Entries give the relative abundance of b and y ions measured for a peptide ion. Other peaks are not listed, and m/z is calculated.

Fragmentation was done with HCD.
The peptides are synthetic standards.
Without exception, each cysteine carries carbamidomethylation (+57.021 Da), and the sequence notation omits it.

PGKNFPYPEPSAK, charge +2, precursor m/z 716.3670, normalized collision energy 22
(147.113 5) [y1]
(155.081 2) [b2]
(218.150 5) [y2]
(283.176 40) [b3]
(305.182 3) [y3]
(397.219 21) [b4]
(402.235 59) [y4]
(531.277 2) [y5]
(544.288 73) [b5]
(628.330 42) [y6]
(639.330 28) [y11^2]
(641.341 4) [b6]
(643.314 9) [b12^2]
(667.841 21) [y12^2]
(791.393 7) [y7]
(804.404 21) [b7]
(888.446 100) [y8]
(1030.499 35) [b9]
(1035.515 27) [y9]
(1149.557 30) [y10]
(1214.584 2) [b11]
(1285.621 5) [b12]

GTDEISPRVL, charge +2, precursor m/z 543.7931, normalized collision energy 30
(132.102 5) [y1]
(159.076 8) [b2]
(231.170 2) [y2]
(274.103 8) [b3]
(403.146 19) [b4]
(484.324 31) [y4]
(516.230 3) [b5]
(571.356 100) [y5]
(603.262 1) [b6]
(684.440 43) [y6]
(813.483 15) [y7]
(928.510 19) [y8]

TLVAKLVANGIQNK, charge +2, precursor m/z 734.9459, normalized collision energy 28
(147.113 51) [y1]
(215.139 95) [b2]
(261.156 19) [y2]
(314.207 51) [b3]
(385.245 27) [b4]
(389.214 26) [y3]
(559.320 19) [y5]
(578.346 35) [y11^2]
(626.424 42) [b6]
(627.880 55) [y12^2]
(673.363 31) [y6]
(744.400 77) [y7]
(796.529 20) [b8]
(843.468 100) [y8]
(956.552 93) [y9]
(1084.647 35) [y10]
(1155.684 36) [y11]
(1254.753 14) [y12]

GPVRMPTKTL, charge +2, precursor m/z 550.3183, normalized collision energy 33
(132.102 16) [y1]
(155.081 8) [b2]
(233.150 46) [y2]
(254.150 3) [b3]
(361.245 13) [y3]
(410.251 16) [b4]
(434.247 14) [b8^2]
(484.771 74) [b9^2]
(541.292 42) [b5]
(638.344 3) [b6]
(739.392 100) [b7]
(846.487 4) [y7]
(867.487 77) [b8]
(945.555 4) [y8]
(968.535 9) [b9]

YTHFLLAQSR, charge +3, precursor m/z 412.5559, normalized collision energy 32
(175.119 20) [y1]
(195.608 1) [y3^2]
(231.127 2) [y4^2]
(262.151 28) [y2]
(265.118 2) [b2]
(275.126 1) [b4^2]
(390.210 54) [y3]
(402.177 33) [b3]
(461.247 100) [y4]
(486.275 3) [y8^2]
(549.246 29) [b4]
(574.331 28) [y5]
(662.330 20) [b5]
(687.415 8) [y6]
(775.414 4) [b6]
(834.483 12) [y7]

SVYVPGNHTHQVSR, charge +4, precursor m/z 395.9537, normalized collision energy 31
(175.119 9) [y1]
(187.108 15) [b2]
(262.151 8) [y2]
(313.672 5) [y5^2]
(361.219 11) [y3]
(364.196 2) [y6^2]
(378.192 63) [y10^3]
(432.725 10) [y7^2]
(489.278 15) [y4]
(489.747 9) [y8^2]
(518.258 27) [y9^2]
(566.784 100) [y10^2]
(616.318 4) [y11^2]
(626.337 24) [y5]
(727.385 20) [y6]
(864.443 5) [y7]
(1035.508 3) [y9]